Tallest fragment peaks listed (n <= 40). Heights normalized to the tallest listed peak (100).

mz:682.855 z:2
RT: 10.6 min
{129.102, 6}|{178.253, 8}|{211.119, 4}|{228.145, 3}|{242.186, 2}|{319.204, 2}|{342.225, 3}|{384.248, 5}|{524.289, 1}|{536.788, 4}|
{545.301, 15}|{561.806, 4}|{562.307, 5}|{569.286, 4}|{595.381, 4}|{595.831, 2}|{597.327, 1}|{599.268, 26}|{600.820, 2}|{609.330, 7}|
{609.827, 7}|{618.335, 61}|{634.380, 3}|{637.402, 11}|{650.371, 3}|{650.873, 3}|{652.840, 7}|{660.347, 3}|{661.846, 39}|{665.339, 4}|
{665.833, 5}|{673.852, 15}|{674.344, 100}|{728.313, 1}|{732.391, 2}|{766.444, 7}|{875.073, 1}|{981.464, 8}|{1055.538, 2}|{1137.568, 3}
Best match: ARRPREPPEQE
Estimated probability: 99%
Chemical formula: C56H93N21O19 | Share of listed intensity explained: 57% | Backbone bonds with an ion: 6 of 10 | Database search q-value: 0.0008 | Protein match: Retinitis pigmentosa 9 protein (RP9, Q8TA86) | Measured neutral mass: 1363.695 Da | Peptide ends: one end was not made by the enzyme
Peak labels:
y5: 599.268
y6: 728.313
y8: 981.464
y9: 1137.568
y9^2: 569.286
b2: 228.145
b3: 384.248
b5: 637.402
b5^2: 319.204
b6: 766.444
b9^2: 545.301
b10^2: 609.330
b2-17: 211.119
b9-17^2: 536.788
b10-17^2: 600.820
parent-18^2: 673.852
parent-17^2: 674.344
b10^2 13C: 609.827

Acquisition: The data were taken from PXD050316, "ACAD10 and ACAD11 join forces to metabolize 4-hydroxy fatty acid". Source organism: Homo sapiens. The sample: material: cell lysate affinity pull-down; extract: anti-HA pull-down. The digestion used Glu-C. Which instrument and fragmentation? Orbitrap Fusion Lumos and HCD.